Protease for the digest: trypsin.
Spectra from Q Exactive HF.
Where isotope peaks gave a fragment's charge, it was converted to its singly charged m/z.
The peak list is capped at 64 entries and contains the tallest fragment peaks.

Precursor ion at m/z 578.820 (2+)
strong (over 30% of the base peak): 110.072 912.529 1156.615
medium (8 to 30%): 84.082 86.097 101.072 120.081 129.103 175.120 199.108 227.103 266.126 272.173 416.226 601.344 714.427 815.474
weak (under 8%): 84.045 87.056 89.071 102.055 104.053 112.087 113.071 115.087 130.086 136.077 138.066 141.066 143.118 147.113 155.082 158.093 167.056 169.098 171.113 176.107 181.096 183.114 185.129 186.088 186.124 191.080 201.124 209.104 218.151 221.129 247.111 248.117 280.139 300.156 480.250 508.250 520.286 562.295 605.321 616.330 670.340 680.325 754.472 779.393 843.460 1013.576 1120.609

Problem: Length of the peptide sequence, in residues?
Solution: It contains 11 residues.

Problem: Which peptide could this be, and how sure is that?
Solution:
1) (ac)-TTPTLGKPGSR, very strong, 99%

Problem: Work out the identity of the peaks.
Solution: 84.082 Imm-K-NH3; 86.097 Imm-L/I; 112.087 Imm-R-NH3; 158.093 y1-NH3+; 175.120 y1+; 227.103 b2-H2O+; 300.156 int TPT; 416.226 y4+; 601.344 y6+; 714.427 y7+; 815.474 y8+; 912.529 y9+; 1013.576 y10+

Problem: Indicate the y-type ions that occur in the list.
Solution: y1, y4, y6, y7, y8, y9 and y10.